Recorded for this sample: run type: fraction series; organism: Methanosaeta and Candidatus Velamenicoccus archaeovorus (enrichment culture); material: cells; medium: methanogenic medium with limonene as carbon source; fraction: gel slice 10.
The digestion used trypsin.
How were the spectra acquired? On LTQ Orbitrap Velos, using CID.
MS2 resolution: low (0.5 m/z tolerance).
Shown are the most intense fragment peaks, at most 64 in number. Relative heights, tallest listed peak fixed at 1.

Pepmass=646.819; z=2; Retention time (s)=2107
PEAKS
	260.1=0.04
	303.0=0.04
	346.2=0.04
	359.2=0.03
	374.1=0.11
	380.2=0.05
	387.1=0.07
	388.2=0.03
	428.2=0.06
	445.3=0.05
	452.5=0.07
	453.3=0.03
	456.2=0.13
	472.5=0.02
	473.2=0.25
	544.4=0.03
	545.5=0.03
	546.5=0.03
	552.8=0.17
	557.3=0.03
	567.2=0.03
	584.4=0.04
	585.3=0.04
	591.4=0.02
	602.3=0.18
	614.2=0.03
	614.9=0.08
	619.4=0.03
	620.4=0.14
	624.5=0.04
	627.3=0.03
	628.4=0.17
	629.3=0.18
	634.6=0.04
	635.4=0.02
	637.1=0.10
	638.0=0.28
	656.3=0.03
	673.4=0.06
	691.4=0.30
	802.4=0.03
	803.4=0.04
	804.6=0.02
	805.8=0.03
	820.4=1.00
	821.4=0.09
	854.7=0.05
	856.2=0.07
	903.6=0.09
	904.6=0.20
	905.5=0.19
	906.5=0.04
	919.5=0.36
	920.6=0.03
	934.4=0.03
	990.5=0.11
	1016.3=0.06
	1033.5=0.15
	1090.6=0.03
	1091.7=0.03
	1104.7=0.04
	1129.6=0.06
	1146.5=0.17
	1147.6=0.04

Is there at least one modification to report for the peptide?
Yes, namely oxidation on M8.

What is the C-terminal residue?
That is lysine (K).

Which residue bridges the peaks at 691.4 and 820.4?
A difference of 129.0 is observed; it matches glutamate (E), residue mass 129.0.

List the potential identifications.
1) GMNAVEAM(ox)NVLK | confident, 99%

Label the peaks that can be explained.
260.1 y2; 303.0 b3; 359.2 y3; 374.1 b4; 445.3 a5; 456.2 b5-NH3; 473.2 b5 or y4; 552.8 y10++; 585.3 b6-NH3; 602.3 b6; 620.4 y5; 638.0 precursor-H2O++; 656.3 b7-NH3; 691.4 y6; 820.4 y7; 821.4 y7 isotope; 919.5 y8; 920.6 y8 isotope; 934.4 b9; 990.5 y9; 1033.5 b10; 1104.7 y10; 1129.6 b11-NH3; 1146.5 b11; 1147.6 b11 isotope

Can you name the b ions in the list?
b3, b4, b6, b9, b10 and b11.

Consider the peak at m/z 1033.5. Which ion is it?
You are looking at b10 at m/z 1033.5, which corresponds to the first 10 residues (GMNAVEAMNV), charge 1+.